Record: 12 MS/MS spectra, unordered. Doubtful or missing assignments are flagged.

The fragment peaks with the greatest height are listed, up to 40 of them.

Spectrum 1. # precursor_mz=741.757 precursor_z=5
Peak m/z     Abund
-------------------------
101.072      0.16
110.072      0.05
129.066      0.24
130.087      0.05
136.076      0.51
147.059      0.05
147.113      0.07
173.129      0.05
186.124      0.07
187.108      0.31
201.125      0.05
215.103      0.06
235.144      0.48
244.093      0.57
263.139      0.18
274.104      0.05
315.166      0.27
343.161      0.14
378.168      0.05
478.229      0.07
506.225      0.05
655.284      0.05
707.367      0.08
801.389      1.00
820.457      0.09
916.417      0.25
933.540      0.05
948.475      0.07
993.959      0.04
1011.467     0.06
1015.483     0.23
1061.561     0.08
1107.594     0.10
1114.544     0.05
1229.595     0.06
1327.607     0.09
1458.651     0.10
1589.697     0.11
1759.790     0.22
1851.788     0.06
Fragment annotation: 147.113 y1 +K, 801.389 y7, 916.417 y8 +D, 1015.483 y9 +V, 1114.544 y10 +V, 129.066 b2 +GA, 244.093 b3 +D, 343.161 b4 +V, 506.225 b5 +Y, 130.087 y1-NH3, 101.072 a2, 315.166 a4, 478.229 a5, 173.129 internal-VT-CO, 187.108 internal-DV-CO, 201.125 internal-VT, 215.103 internal-DV, 235.144 internal-VY-CO, 263.139 internal-VY, 274.104 internal-TGD, 378.168 internal-DVY, 655.284 internal-PGHYAE, 110.072 H immonium, 136.076 Y immonium
Putative peptide: GADVYVTGDLYFHVAHDAMMLGLNVVDPGHYAEK
Match confidence: 90%
Calculated monoisotopic mass: 3703.7439 Da
Measured neutral mass: 3703.749 Da

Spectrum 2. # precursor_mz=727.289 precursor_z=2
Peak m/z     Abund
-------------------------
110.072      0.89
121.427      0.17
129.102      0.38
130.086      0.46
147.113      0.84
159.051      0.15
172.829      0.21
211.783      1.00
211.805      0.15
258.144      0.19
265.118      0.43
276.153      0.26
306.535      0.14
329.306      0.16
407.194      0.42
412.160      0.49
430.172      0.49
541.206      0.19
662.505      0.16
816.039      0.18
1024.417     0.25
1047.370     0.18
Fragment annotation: 147.113 y1 +K, 276.153 y2 +E, 407.194 y3 +M, 1024.417 y8, 430.172 b3 +EYH, 1047.370 b8, 129.102 y1-H2O, 130.086 y1-NH3, 258.144 y2-H2O, 412.160 b3-H2O, 541.206 b4-H2O, 265.118 a2, 110.072 H immonium
Putative peptide: EYHEC[+71.0371]QADMEK
Match confidence: 90%
Measured neutral mass: 1452.563 Da

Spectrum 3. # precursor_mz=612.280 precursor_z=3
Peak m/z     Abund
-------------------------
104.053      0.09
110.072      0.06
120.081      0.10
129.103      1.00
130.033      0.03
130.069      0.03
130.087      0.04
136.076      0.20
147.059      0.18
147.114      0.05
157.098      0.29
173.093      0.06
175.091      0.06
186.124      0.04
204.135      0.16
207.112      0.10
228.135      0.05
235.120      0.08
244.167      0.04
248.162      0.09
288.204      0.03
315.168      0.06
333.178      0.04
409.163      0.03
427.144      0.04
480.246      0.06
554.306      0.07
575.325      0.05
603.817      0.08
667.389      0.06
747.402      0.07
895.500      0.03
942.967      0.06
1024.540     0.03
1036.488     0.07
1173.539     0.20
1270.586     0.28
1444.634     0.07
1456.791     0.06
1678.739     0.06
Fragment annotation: 147.114 y1 +K, 204.135 y2 +G, 333.178 y3 +E, 480.246 y4 +F, 747.402 y7 +GPL, 1036.488 y9 +C[+71.0371]D, 1173.539 y10 +H, 1270.586 y11 +P, 1444.634 y12 +C[+71.0371], 1678.739 y14 +AY, 157.098 b2 +GV, 228.135 b3 +A, 130.087 y1-NH3, 186.124 y2-H2O, 315.168 y3-H2O, 575.325 y5-H2O, 129.103 a2, 235.120 internal-PH, 110.072 H immonium, 120.081 F immonium, 136.076 Y immonium
Putative peptide: GVAYC[+71.0371]PHC[+71.0371]DGPLFEGK
Match confidence: 90%
Measured neutral mass: 1833.818 Da

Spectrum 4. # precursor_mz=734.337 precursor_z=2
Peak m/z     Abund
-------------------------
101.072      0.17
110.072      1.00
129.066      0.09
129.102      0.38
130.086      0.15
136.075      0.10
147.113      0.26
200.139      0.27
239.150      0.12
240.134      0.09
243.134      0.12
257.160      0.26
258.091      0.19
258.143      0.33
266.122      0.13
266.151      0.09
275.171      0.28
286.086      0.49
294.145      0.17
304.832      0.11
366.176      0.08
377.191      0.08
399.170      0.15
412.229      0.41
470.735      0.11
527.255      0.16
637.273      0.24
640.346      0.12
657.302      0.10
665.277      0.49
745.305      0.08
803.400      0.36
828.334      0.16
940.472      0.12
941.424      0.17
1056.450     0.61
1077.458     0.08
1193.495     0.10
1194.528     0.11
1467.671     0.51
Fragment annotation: 147.113 y1 +K, 275.171 y2 +Q, 412.229 y3 +H, 527.255 y4 +D, 640.346 y5 +L, 803.400 y6 +Y, 940.472 y7 +H, 470.735 y7++, 286.086 b2 +[-17.0265]-QC[+71.0371], 399.170 b3 +L, 665.277 b5 +EH, 828.334 b6 +Y, 941.424 b7 +L, 1056.450 b8 +D, 1193.495 b9 +H, 129.102 y1-H2O, 130.086 y1-NH3, 257.160 y2-H2O, 258.143 y2-NH3, 258.091 a2, 637.273 a5, 1467.671 precursor, 243.134 internal-LE, 266.122 internal-HQ, 366.176 internal-LDH, 101.072 Q immonium, 110.072 H immonium, 136.075 Y immonium
Putative peptide: [-17.0265]-QC[+71.0371]LEHYLDHQK
Match confidence: 90%
Measured neutral mass: 1466.659 Da

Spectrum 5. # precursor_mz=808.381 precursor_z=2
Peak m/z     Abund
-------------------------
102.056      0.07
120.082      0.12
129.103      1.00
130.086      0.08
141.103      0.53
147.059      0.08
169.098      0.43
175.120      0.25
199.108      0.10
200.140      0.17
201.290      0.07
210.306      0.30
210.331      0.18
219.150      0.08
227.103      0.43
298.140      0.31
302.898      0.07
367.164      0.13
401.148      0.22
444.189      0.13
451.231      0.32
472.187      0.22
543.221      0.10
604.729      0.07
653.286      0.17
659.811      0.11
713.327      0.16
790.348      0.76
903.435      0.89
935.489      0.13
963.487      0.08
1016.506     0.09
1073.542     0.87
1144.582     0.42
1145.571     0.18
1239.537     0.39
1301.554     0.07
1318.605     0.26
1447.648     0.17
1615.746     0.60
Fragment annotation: 175.120 y1 +R, 451.231 y3 +FE, 653.286 y5 +SD, 790.348 y6 +H, 903.435 y7 +I, 1016.506 y8 +I, 1073.542 y9 +G, 1144.582 y10 +A, 1318.605 y11 +C[+71.0371], 659.811 y11++, 1447.648 y12 +E, 169.098 b2 +AP, 298.140 b3 +E, 472.187 b4 +C[+71.0371], 543.221 b5 +A, 713.327 b7 +GI, 963.487 b9 +IH, 141.103 a2, 444.189 a4, 1615.746 precursor, 199.108 internal-PE-CO, 227.103 internal-PE, 401.148 internal-PEC[+71.0371], 102.056 E immonium, 120.082 F immonium
Putative peptide: APEC[+71.0371]AGIIHSDFER
Match confidence: 90%
Measured neutral mass: 1614.747 Da

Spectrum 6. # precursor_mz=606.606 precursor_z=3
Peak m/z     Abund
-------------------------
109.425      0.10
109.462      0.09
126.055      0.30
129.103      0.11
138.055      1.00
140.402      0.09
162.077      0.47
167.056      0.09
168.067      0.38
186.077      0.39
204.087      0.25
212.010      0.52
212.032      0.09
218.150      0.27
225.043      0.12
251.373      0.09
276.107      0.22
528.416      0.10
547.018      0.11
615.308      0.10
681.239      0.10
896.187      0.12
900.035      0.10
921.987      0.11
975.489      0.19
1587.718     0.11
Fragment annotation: 681.239 b5
Putative peptide: (ac)-MNMDFNLFM(ox)NDIVR
Match confidence: 55%
Measured neutral mass: 1816.796 Da

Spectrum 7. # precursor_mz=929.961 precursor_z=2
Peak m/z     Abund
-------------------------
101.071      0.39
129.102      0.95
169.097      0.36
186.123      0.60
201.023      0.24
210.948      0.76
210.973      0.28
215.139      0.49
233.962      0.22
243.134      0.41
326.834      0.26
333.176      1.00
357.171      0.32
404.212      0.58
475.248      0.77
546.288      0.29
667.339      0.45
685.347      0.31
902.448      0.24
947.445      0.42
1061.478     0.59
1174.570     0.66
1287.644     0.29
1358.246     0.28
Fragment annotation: 333.176 y3 +GKE, 404.212 y4 +A, 475.248 y5 +A, 546.288 y6 +A, 947.445 y10, 1061.478 y11 +N, 1174.570 y12 +L, 1287.644 y13 +L, 243.134 b2 +EI, 357.171 b3 +N, 685.347 b6 +SQL, 667.339 b6-H2O, 215.139 a2, 186.123 internal-GK, 101.071 Q immonium
Putative peptide: EINSQLLNGQSEAAAGKE
Match confidence: 99%
Calculated monoisotopic mass: 1857.9068 Da
Measured neutral mass: 1857.907 Da

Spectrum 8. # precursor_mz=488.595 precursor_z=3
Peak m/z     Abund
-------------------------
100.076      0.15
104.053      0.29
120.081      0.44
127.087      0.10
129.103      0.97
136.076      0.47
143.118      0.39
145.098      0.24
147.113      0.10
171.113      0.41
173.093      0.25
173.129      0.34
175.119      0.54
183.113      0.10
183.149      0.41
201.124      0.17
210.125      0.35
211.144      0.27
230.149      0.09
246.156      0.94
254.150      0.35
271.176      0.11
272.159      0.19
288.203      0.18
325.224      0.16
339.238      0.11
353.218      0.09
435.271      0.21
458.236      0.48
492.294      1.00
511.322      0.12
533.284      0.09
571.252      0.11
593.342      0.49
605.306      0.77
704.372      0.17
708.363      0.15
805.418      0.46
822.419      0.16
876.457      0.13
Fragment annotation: 175.119 y1 +R, 288.203 y2 +I, 435.271 y3 +F, 492.294 y4 +G, 593.342 y5 +T, 708.363 y6 +D, 822.419 y7 +N, 173.093 b2 +AT, 511.322 b5 +KPI, 271.176 y2-NH3, 145.098 a2, 339.238 internal-KPI, 571.252 internal-PIMND, 104.053 M immonium, 120.081 F immonium
Putative peptide: ATKPIMNDTGFIR
Match confidence: 99%
Calculated monoisotopic mass: 1462.7602 Da
Measured neutral mass: 1462.763 Da

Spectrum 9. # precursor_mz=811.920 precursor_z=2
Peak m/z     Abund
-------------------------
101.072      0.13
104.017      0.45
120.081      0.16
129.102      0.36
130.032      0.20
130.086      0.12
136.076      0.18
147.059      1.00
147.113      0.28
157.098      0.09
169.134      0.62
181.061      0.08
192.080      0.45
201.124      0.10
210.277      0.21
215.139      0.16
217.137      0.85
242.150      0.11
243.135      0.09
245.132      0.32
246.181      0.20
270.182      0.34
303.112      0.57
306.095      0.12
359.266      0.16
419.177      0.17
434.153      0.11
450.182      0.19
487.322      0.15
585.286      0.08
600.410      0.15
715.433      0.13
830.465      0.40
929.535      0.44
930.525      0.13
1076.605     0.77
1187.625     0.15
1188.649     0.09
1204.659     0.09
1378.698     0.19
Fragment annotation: 147.113 y1 +K, 246.181 y2 +V, 359.266 y3 +I, 487.322 y4 +Q, 600.410 y5 +I, 715.433 y6 +D, 830.465 y7 +D, 929.535 y8 +V, 1076.605 y9 +F, 1204.659 y10 +Q, 1378.698 y11 +C[+71.0371], 245.132 b2 +IM, 419.177 b3 +C[+71.0371], 129.102 y1-H2O, 130.086 y1-NH3, 1187.625 y10-NH3, 217.137 a2, 242.150 internal-IQ, 303.112 internal-C[+71.0371]Q, 306.095 internal-MC[+71.0371], 434.153 internal-MC[+71.0371]Q, 450.182 internal-C[+71.0371]QF, 101.072 Q immonium, 120.081 F immonium
Putative peptide: IMC[+71.0371]QFVDDIQIVK
Match confidence: 90%
Measured neutral mass: 1621.825 Da

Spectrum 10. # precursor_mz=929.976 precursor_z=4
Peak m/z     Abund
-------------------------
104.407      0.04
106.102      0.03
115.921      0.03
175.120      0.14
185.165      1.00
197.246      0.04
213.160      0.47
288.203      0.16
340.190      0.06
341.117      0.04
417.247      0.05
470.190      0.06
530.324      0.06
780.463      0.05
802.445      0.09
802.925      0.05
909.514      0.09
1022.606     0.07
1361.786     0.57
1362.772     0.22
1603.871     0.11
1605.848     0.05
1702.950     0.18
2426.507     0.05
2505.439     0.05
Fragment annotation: 175.120 y1 +R, 288.203 y2 +I, 417.247 y3 +E, 530.324 y4 +L, 780.463 y6 +HL, 909.514 y7 +E, 1022.606 y8 +I, 1361.786 y11 +PEL, 1603.871 y14 +GNA, 802.445 y14++, 1702.950 y15 +V, 213.160 b2 +LV, 185.165 a2, 340.190 internal-PEL
Putative peptide: LVADDC[+71.0371]VEIRQEDQDTLVGNAPELIEHLLEIR
Match confidence: 90%
Measured neutral mass: 3715.875 Da

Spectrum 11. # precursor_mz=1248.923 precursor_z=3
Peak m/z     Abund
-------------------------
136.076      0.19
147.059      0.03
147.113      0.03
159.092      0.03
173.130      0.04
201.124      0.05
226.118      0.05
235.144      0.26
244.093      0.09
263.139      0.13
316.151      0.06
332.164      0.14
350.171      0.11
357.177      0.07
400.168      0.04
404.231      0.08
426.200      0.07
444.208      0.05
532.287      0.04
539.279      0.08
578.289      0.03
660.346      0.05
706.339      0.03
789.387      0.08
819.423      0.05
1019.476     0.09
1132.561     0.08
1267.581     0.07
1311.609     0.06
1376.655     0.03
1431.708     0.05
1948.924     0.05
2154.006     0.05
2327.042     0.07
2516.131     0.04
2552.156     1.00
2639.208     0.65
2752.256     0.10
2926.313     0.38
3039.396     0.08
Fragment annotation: 147.113 y1 +K, 404.231 y3 +WA, 532.287 y4 +Q, 660.346 y5 +Q, 789.387 y6 +E, 1019.476 y8 +TE, 1132.561 y9 +L, 1431.708 y12 +GNK, 1948.924 y17, 2327.042 y20 +C[+71.0371]GF, 2552.156 y22 +PQ, 2639.208 y23 +S, 2752.256 y24 +L, 1376.655 y24++, 2926.313 y25 +C[+71.0371], 3039.396 y26 +L, 263.139 b2 +YV, 350.171 b3 +S, 578.289 b5 +LD, 706.339 b6 +Q, 819.423 b7 +L, 201.124 y2-NH3, 1267.581 y22-H2O++, 1311.609 y23-NH3++, 332.164 b3-H2O, 235.144 a2, 226.118 internal-PQ, 244.093 internal-DQ, 316.151 internal-SLD, 357.177 internal-LDQ, 400.168 internal-PQC[+71.0371], 444.208 internal-SLDQ, 136.076 Y immonium, 159.092 W immonium
Putative peptide: YVSLDQLC[+71.0371]LSPQC[+71.0371]GFASTEEGNKLTEEQQWAK
Match confidence: 90%
Measured neutral mass: 3743.747 Da

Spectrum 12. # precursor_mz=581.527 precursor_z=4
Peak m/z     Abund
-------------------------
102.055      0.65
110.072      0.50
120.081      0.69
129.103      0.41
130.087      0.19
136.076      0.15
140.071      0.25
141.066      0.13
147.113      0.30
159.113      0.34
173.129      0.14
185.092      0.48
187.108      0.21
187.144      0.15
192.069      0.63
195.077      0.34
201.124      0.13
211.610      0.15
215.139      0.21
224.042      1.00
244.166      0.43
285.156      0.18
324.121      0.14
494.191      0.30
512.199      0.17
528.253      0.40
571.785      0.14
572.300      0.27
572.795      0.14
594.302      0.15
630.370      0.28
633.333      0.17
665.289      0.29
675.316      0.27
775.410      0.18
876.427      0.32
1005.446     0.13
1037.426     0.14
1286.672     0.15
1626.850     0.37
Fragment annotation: 630.370 y5, 594.302 y10++, 1286.672 y11 +V, 1037.426 b8, 102.055 E immonium, 110.072 H immonium, 136.076 Y immonium
Putative peptide: RYYGGC[+71.0371]EHVDVVEDIARDR
Match confidence: 45%
Alternative assignments: ENSADYFSEWLTKEKYNAK (5%)
More than one sequence is compatible with the scan.
Measured neutral mass: 2322.079 Da

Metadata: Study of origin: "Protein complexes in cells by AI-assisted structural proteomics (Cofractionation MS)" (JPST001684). Species of origin: Bacillus subtilis subsp. subtilis str. 168. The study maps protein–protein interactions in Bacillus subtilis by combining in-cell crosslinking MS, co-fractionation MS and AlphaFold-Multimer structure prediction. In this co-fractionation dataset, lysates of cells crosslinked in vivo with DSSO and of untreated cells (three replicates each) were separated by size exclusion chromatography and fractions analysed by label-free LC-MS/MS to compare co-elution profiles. Peptides were produced with trypsin as the protease. MS/MS acquired on Q Exactive.